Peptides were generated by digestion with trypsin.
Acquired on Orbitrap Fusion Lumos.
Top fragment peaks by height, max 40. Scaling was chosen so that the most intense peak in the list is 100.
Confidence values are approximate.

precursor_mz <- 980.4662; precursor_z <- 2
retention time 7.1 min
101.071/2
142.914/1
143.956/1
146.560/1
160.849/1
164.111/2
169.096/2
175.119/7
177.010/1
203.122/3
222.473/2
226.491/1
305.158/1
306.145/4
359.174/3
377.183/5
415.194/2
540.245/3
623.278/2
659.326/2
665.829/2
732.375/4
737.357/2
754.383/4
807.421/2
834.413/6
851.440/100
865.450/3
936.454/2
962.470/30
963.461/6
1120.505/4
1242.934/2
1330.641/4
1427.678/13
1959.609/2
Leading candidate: MVQSSPPISGEDNKWER (0.90)
Molecular formula: C83H130N24O29S
Matched intensity: 18%
Cleavages seen: 6 of 16
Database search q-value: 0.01
Measured neutral mass: 1958.918 Da
Order not fixed by the main ion series: M1-Q3, P7-I8, S9-D12, N13-E16
Fragment ions:
  101.071 Imm-Q
  175.119 y1
  203.122 a2
  359.174 b3
  665.829 y11++
  732.375 y5
  1120.505 y9
  1330.641 y11
  1427.678 y12